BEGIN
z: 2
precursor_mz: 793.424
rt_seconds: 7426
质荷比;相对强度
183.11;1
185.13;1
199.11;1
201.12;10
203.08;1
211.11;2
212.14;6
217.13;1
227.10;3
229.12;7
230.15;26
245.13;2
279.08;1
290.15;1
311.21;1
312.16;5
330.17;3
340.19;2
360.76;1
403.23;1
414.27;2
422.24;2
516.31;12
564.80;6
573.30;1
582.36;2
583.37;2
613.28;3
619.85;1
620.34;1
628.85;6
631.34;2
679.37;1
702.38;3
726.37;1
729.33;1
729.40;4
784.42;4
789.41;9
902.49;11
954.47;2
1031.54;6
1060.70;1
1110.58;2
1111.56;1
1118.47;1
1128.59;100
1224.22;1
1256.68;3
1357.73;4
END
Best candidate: EVTKPELSADILDR (confident)
Molecular formula: C68H116N18O25; Calculated mass: 1584.8359 Da; Bond coverage: 11 of 13; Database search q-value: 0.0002; Protein match: Cell shape-determining protein MreB (mreB-1, Q8KEY5); Protein positions: 269-282; Protein's organism: Chlorobaculum tepidum; Precursor neutral mass: 1584.833 Da; Cleavage: one end was not made by the enzyme
Peak identities: 199.11 [int(PE-CO)], 201.12 [a2], 211.11 [b2-H2O], 212.14 [int(TK-H2O)], 227.10 [int(PE)], 229.12 [b2], 230.15 [int(TK)], 290.15 [y2], 312.16 [b3-H2O], 330.17 [b3], 340.19 [int(PEL)], 403.23 [y3], 516.31 [y4], 564.80 [y10^2], 613.28 [int(PELSAD)], 619.85 [y11-H2O^2], 620.34 [y11-NH3^2], 628.85 [y11^2], 631.34 [y5], 679.37 [y12^2], 702.38 [y6], 784.42 [parent-H2O^2], 789.41 [y7], 902.49 [y8], 1031.54 [y9], 1110.58 [y10-H2O], 1111.56 [y10-NH3], 1128.59 [y10], 1256.68 [y11], 1357.73 [y12]

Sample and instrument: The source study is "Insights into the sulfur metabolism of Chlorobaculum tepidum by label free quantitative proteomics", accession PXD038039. The sample under study is from Chlorobaculum tepidum TLS. Protease for the digest: trypsin. Fragmentation: HCD.